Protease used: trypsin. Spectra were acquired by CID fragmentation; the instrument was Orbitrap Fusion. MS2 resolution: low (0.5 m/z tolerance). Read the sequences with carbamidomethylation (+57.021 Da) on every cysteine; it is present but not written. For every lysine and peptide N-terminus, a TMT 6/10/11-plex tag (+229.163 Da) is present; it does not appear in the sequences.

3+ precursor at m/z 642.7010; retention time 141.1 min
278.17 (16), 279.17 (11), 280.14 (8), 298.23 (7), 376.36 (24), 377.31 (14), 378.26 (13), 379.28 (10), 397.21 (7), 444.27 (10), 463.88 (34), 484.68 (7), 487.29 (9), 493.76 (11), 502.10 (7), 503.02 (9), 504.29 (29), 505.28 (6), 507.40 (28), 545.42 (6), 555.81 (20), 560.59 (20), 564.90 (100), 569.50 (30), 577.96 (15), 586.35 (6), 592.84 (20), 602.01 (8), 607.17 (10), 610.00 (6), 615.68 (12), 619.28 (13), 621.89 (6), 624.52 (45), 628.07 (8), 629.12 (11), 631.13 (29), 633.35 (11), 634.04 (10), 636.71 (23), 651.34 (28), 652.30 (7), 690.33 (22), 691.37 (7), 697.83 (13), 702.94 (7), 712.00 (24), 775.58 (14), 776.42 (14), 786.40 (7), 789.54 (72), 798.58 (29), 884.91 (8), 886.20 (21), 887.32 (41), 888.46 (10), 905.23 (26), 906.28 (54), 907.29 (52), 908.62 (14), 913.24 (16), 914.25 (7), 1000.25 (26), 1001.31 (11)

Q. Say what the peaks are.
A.
b8^2	564.90
b5	789.54
b6^2	463.88
y7^2	569.50
y4	798.58
y2	504.29
b7^2	507.40
y3	651.34
b10^2	712.00
y1	376.36
prec-H2O^3	636.71
b4	690.33
b3 or y8^2	619.28
y3-H2O	633.35
y2-NH3	487.29
y3 M+1	652.30
b4 M+1	691.37
y8-H2O^2	610.00
y2 M+1	505.28

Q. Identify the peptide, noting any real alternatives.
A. YILAVHSDFFQK (confidence 99%)

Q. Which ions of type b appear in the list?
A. b4, b5, b6, b7, b8 and b10.

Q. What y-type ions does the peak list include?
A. y1, y2, y3, y4 and y7.